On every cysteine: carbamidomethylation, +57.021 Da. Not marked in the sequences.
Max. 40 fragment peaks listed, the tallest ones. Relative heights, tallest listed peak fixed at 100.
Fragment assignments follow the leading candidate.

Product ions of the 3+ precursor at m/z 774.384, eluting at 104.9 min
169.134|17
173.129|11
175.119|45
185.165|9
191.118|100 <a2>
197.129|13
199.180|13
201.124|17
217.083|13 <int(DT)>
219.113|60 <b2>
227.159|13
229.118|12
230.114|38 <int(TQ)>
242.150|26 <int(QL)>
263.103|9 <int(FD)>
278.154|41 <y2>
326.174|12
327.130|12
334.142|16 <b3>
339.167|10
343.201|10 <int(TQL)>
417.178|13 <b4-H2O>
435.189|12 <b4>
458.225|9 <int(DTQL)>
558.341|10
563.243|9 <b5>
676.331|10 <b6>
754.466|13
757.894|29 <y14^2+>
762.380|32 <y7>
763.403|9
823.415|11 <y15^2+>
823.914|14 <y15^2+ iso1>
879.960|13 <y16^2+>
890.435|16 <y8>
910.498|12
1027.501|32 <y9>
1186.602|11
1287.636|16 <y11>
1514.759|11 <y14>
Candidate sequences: {"AFDTQLMGGIFLHQGNIAEMK": "firm"}
Molecular formula: C103H161N27O30S2; Calculated mass: 2320.1344 Da; Intensity explained: 69%; Bond coverage: 11 of 20; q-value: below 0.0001; Source protein: Protein translocase subunit SecA (secA, A1B592); Protein's organism: Paracoccus denitrificans; Residues the ladder does not order: A1-F2, G8-I10, F11-L12, G15-E19, M20-K21

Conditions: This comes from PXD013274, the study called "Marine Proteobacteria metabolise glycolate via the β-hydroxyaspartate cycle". The analysed material came from Paracoccus denitrificans PD1222. Sample conditions: strain: PD1222; material: cells; time: mid-exponential phase; extract: SDS lysate, tryptic peptides (SP3). Peptides were generated by digestion with trypsin. The measurements were made on Q Exactive.